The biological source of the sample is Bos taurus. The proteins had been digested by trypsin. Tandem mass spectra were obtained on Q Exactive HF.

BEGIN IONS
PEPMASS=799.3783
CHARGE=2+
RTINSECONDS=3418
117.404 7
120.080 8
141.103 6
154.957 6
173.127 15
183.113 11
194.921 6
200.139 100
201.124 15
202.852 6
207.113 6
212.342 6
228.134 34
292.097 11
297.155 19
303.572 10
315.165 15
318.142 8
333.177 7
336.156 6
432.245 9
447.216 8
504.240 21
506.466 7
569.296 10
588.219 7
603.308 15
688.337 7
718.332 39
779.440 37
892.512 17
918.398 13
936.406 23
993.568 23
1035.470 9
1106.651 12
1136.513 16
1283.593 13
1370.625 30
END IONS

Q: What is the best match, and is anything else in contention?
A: NISFTVW[Dioxidation]DVGGQDK, 90%

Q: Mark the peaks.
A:
- 447.216: y4
- 504.240: y5
- 603.308: y6
- 718.332: y7
- 936.406: y8
- 1035.470: y9
- 1136.513: y10
- 1283.593: y11
- 1370.625: y12
- 228.134: b2
- 315.165: b3
- 918.398: y8-H2O
- 297.155: b3-H2O
- 200.139: a2
- 173.127: IS-CO internal
- 183.113: IS-H2O internal
- 201.124: IS internal
- 318.142: VW[Dioxidation] internal
- 336.156: SFT internal
- 120.080: imm. F

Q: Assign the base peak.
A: The ion observed at m/z 200.139 is a2. It represents the first 2 residues (NI), charge 1+, minus CO.